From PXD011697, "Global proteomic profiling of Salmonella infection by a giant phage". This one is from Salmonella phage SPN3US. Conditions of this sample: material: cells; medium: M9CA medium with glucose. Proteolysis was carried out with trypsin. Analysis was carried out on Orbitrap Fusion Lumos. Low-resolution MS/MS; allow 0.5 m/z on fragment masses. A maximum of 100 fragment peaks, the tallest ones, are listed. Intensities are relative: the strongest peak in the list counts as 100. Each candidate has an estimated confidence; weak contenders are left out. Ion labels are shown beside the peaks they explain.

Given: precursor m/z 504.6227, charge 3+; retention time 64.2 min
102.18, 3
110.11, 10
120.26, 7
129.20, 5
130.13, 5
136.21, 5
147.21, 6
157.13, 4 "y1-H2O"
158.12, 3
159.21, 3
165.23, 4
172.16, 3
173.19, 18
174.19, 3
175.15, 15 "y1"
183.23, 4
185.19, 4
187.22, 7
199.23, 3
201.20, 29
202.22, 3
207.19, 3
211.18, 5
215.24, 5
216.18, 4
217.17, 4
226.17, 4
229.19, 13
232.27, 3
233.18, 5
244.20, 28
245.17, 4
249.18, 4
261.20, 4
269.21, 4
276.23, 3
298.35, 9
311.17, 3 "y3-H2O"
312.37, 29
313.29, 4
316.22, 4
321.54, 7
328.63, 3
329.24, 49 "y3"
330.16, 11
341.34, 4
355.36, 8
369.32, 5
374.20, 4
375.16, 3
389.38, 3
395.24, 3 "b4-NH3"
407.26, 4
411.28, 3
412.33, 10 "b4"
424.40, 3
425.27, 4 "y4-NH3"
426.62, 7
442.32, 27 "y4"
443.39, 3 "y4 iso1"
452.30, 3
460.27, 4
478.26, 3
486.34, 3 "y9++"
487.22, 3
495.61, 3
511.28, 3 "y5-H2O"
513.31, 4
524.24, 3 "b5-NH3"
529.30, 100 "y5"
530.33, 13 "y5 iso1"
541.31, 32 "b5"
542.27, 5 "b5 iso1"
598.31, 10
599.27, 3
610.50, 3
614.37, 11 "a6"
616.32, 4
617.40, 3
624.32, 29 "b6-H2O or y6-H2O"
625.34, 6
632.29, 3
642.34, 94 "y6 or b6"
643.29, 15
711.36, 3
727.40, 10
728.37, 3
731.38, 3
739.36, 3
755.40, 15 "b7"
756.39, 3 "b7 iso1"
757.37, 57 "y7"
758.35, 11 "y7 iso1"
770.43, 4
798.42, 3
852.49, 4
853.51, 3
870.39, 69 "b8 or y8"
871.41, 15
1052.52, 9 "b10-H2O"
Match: RLAAETIDISLPGR
Chance of being right: 99%
Formula: C65H114N20O21
Share of listed intensity explained: 57%
Cleavages seen: 7 of 13
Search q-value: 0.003
Stretches of unproven order: R1-A4, T6-I7, D8-I9, P12-G13